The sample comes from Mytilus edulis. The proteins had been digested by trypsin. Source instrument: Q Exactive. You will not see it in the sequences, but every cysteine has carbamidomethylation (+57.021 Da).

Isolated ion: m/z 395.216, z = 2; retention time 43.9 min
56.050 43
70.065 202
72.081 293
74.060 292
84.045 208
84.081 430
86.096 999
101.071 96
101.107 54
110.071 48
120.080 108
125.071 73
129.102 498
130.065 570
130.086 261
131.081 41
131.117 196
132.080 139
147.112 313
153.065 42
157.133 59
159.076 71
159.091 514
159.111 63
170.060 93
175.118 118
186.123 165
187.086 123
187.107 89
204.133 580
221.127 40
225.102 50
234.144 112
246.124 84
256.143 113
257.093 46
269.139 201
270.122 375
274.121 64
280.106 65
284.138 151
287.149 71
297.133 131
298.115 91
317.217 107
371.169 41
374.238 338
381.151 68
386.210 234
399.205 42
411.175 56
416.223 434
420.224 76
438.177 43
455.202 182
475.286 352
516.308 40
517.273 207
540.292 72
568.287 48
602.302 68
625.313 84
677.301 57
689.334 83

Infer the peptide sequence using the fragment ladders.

Precursor: m/z 395.216; charge: 2+; neutral mass: 788.417 Da.

y ladder from the C-terminus, baseline water + proton = 19.018:
y1 147.112: +128.094 = K
y2 204.133: +57.021 = G
y3 317.217: +113.084 = L/I
y4 374.238: +57.021 = G
y5 475.286: +101.048 = T
Delta (MH+ - last y): 314.14 = perhaps Q + W (order unknown)

What the steps support is {314.14}TGLGK; they leave the rest open. Mass does not tell L from I, so L stands for either.

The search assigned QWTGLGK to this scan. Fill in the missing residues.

Gap 314.14 -> QW (314.138)
Calculated mass 788.418 Da; observed 788.417 Da.

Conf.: 99%
Fragment annotation: 86.096 Imm-L/I, 204.133 y(2), 159.091 Imm-W, 129.102 y(1)-H2O, 84.081 Imm-K-NH3, 475.286 y(5), 374.238 y(4), 147.112 y(1), 74.060 Imm-T, 130.086 y(1)-NH3, 386.210 precursor-H2O++, 84.045 Imm-Q-NH3, 455.202 b(4)-H2O, 186.123 y(2)-H2O, 297.133 b(2)-H2O, 317.217 y(3), 101.071 a(1), 298.115 b(2)-NH3, 187.107 y(2)-NH3, 625.313 b(6)-H2O, 159.076 internal-TG, 287.149 a(2), 101.107 Imm-K, 568.287 b(5)-H2O, 131.081 internal-TG-CO